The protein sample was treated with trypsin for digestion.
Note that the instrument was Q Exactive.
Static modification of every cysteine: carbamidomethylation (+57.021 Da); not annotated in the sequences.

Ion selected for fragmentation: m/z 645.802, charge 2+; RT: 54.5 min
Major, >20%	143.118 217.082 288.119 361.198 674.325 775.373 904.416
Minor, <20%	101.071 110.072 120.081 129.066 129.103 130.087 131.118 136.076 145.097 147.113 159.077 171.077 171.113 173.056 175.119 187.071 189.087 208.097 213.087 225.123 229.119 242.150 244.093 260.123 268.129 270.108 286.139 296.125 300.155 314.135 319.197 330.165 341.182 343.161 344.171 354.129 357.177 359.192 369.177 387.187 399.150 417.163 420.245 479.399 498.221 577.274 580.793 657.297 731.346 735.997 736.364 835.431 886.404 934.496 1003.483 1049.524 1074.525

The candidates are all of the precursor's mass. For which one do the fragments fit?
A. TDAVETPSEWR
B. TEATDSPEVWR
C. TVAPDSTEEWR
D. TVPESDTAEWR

A, that is, TDAVETPSEWR. How many b and y ions match? 11 for A, 2 for B, 2 for C and 2 for D.

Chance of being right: 0.99
Ion assignments: y1 175.119 | y2 361.198 | y4 577.274 | y5 674.325 | y6 775.373 | y7 904.416 | y8 1003.483 | y9 1074.525 | b2 217.082 | b3 288.119 | b4 387.187 | y2-NH3 344.171 | y5-NH3 657.297 | y7-H2O 886.404 | b3-H2O 270.108 | b4-H2O 369.177 | b5-H2O 498.221 | a2 189.087 | a3 260.123 | a4 359.192 | internal AV-CO 143.118 | internal DA-CO 159.077 | internal AV 171.113 | internal DA 187.071 | internal VE 229.119 | internal DAV 286.139 | internal PSE-H2O 296.125 | internal AVE 300.155 | internal PSE 314.135 | internal VET 330.165
Likely interfering peptide: IQDVVNMATTAK [z=2] - y1 147.113 | b2 242.150 | y3 319.197 | b3 357.177 | y4 420.245 | y7 736.364 | y8 835.431 | y9 934.496 | y10 1049.524